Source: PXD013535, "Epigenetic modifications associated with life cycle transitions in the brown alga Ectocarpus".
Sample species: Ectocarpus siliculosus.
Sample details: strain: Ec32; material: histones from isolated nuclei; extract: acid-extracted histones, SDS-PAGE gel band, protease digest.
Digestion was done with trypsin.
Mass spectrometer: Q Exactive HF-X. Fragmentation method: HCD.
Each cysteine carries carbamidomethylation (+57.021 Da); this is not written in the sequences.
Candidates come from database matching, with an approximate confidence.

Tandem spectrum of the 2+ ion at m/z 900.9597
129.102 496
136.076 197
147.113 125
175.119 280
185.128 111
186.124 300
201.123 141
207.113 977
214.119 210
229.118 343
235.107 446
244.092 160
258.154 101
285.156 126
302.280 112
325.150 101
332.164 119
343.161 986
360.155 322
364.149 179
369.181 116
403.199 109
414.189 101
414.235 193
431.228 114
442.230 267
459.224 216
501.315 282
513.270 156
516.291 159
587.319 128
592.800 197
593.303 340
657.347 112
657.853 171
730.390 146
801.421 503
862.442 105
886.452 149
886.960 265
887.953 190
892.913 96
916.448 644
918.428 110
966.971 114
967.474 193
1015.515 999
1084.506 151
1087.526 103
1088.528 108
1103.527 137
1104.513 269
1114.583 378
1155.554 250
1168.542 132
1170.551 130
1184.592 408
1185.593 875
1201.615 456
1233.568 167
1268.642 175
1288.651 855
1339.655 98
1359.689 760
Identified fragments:
ion	m/z
y1+	175.119
int. NV-CO	186.124
a2+	201.123
int. NV	214.119
b2+	229.118
int. EN	244.092
int. NVA	285.156
b3-H2O+	325.150
b3+	343.161
a4+	414.235
b4+	442.230
y4+	501.315
b5+	513.270
y11-NH3++	592.800
y6+	730.390
y7+	801.421
y8+	916.448
y9+	1015.515
y10+	1114.583
b12-NH3+	1168.542
y11-NH3+	1184.592
y11+	1201.615
y12+	1288.651
y13+	1359.689
Interpretation: VENVASSVVDANDLNVR, 0.99
Modified residues: none; Chemical formula: C74H125N23O29; Calculated mass: 1799.9014 Da; Precursor mass error: +1.9 ppm; Explained intensity: 52%; Bond coverage: 12 of 16; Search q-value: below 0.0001; Protein: Glutamine synthetase (Esi_0072_0092, D8LSG6); Location: 28-44; Organism: Ectocarpus siliculosus; Precursor neutral mass: 1799.905 Da